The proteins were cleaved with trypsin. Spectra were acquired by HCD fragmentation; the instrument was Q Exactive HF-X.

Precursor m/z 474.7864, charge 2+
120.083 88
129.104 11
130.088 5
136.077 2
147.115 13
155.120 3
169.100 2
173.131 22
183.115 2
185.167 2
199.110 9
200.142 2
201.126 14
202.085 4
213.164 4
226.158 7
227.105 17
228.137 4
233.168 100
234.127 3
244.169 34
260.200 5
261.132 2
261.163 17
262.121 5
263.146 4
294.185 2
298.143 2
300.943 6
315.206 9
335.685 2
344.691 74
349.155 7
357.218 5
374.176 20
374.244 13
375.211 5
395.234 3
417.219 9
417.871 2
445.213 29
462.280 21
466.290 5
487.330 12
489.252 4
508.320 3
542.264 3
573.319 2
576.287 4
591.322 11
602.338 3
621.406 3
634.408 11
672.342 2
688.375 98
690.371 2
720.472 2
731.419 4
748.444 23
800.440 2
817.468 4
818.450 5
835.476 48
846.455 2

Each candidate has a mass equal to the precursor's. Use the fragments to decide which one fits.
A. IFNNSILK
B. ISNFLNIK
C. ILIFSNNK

B, sequence ISNFLNIK. The b and y ions that match come to 6 for A, 8 for B and 3 for C.

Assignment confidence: high, 99%
Fragment assignments:
120.083,immonium F
129.104,y1-H2O
130.088,y1-NH3
147.115,y1
173.131,a2
183.115,b2-H2O
201.126,b2
244.169,y4 2+
260.200,y2
298.143,b3-NH3
349.155,int SNF
357.218,y3-NH3
374.244,y3
445.213,b4-NH3
487.330,y4
489.252,int NFLN
672.342,b6-NH3
731.419,y6-NH3
748.444,y6
817.468,y7-H2O
818.450,y7-NH3
835.476,y7